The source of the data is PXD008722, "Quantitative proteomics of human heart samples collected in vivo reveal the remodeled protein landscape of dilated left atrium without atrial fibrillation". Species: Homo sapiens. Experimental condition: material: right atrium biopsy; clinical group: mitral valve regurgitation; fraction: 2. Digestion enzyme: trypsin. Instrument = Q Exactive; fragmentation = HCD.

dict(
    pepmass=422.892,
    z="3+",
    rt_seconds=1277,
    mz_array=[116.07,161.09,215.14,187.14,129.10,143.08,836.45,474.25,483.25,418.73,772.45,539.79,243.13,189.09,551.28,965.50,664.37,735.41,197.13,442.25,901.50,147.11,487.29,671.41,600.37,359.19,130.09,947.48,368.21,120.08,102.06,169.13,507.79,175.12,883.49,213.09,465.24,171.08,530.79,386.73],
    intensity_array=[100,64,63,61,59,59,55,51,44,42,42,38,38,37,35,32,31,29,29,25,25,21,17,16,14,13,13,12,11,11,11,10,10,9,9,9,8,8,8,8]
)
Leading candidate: STIETALKM(ox)EK
Estimated confidence: high
Other possibilities: none close
Elemental formula: C53H95N13O20S
Calculated mass: 1265.6537 Da
Share of listed intensity explained: 80%
Taxon: Homo sapiens
Peak assignments: y1 = 147.11 | y4 = 551.28 | y5 = 664.37 | y6 = 735.41 | y6++ = 368.21 | y7 = 836.45 | y7++ = 418.73 | y8 = 965.50 | y8++ = 483.25 | y9++ = 539.79 | b2 = 189.09 | y1-H2O = 129.10 | y1-NH3 = 130.09 | y3-CH4SO = 359.19 | y4-CH4SO = 487.29 | y5-CH4SO = 600.37 | y6-CH4SO = 671.41 | y7-CH4SO = 772.45 | y7-CH4SO++ = 386.73 | y8-CH4SO = 901.50 | y8-H2O = 947.48 | y8-H2O++ = 474.25 | y9-CH4SO++ = 507.79 | y9-H2O++ = 530.79 | b2-H2O = 171.08 | a2 = 161.09 | int. TI-CO = 187.14 | int. TI-H2O = 197.13 | int. TI = 215.14 | int. IE = 243.13 | E immonium = 102.06